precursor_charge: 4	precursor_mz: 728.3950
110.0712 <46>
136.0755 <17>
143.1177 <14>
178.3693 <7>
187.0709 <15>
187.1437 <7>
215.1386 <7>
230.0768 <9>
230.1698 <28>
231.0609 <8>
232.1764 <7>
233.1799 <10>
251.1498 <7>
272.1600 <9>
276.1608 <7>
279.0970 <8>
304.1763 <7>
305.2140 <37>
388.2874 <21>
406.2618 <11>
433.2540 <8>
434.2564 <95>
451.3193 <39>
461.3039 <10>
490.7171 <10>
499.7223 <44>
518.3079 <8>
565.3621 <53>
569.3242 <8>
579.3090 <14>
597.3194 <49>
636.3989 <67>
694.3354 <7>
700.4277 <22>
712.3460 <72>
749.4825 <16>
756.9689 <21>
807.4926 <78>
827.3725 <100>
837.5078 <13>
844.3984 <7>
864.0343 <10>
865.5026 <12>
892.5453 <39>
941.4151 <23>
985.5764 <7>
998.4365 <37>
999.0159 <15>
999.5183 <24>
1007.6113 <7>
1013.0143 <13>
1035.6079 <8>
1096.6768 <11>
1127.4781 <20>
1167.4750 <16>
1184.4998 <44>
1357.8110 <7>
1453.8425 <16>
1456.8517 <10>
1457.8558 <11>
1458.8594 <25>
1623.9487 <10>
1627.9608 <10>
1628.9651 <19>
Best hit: (tmtpro)-EYDDNGEGITIFRPLHLANK(tmtpro), probability 99%
Formula: C118[13C]14H206N30[15N]4O39 | Share of listed intensity explained: 75% | Source protein: Protein disulfide-isomerase A3 (Pdia3, P27773) | Position in protein: 195-214 | Organism: Mus musculus | Neutral mass: 2909.551 Da | Order not fixed by the main ion series: F12-R13, P14-L15
Peak labels:
451.32 y1 +K(tmtpro)
565.36 y2 +N
636.40 y3 +A
749.48 y4 +L
1096.68 y7 +PLH
700.43 y9²⁺ +FR
756.97 y10²⁺ +I
807.49 y11²⁺ +T
864.03 y12²⁺ +I
892.55 y13²⁺ +G
985.58 y15²⁺ +GE
434.26 b1 +(tmtpro)-E
597.32 b2 +Y
712.35 b3 +D
827.37 b4 +D
941.42 b5 +N
998.44 b6 +G
1127.48 b7 +E
1184.50 b8 +G
1013.01 b15²⁺
579.31 b2-H2O
694.34 b3-H2O
1167.48 b8-NH3
406.26 a1
569.32 a2
187.07 internal-GE
187.14 internal-IT-CO
215.14 internal-IT
230.08 internal-DN
231.06 internal-DD
251.15 internal-LH
272.16 internal-GIT
279.10 internal-YD
304.18 internal-FR
518.31 internal-TIFR
110.07 imm. H
136.08 imm. Y
305.21 cleaved tag

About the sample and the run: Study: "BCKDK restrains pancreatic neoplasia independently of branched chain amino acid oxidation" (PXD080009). Sample origin: Mus musculus. Sample conditions: material: pancreas tissue; extract: phosphopeptide enrichment (Fe-NTA). The proteins underwent trypsin digestion. MS/MS on Orbitrap Fusion Lumos, fragmentation by HCD.